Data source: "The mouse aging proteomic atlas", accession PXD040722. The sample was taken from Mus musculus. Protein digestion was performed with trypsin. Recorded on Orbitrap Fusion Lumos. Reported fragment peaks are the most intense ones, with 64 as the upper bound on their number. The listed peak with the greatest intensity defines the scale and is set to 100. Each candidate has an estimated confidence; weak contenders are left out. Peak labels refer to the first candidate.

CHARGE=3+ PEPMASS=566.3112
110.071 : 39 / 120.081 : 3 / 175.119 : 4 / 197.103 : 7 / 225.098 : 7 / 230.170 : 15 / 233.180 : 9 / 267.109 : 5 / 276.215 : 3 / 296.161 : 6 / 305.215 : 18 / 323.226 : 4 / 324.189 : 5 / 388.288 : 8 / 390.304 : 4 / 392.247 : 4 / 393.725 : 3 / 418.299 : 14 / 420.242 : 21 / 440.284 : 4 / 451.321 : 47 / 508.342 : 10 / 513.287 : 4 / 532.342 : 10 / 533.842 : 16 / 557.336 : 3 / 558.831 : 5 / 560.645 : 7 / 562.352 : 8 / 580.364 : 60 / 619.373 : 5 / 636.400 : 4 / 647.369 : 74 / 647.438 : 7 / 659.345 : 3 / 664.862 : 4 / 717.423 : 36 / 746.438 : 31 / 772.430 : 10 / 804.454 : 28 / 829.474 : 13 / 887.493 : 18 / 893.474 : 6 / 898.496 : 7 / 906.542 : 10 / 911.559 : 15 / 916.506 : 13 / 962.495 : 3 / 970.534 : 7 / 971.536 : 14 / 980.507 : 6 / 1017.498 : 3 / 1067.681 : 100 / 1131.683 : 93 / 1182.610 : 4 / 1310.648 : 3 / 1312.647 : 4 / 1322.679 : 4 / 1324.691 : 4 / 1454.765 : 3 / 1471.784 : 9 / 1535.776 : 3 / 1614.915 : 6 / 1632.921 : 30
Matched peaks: y1 at 451.321; y2 at 580.364; y3 at 717.423; y4 at 804.454; b1 at 418.299; b2 at 532.342; b3 at 647.369; b4 at 746.438; b5 at 893.474; b6 at 980.507; y2-18 at 562.352; y4-18^2 at 393.725; y5-64 at 887.493; b5-64 at 829.474; b6-64 at 916.506; b6-18 at 962.495; b8-64 at 1182.610; a1 at 390.304; a3 at 619.373; SH-28 internal at 197.103; SH internal at 225.098; HE internal at 267.109; imm. H at 110.071; intact tag at 305.215
Proposed peptide: [+304.2071]-LNDVM[+15.9949]SHEK[+304.2071]
P(correct): 99%
Precursor mass error: +0.4 ppm; Explained intensity: 49%; Backbone bonds with an ion: 8 of 8; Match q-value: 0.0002; Protein: Arginine-hydroxylase NDUFAF5, mitochondrial (Ndufaf5, A2APY7); Protein positions: 334-342; Protein's organism: Mus musculus; Observed mass: 1695.912 Da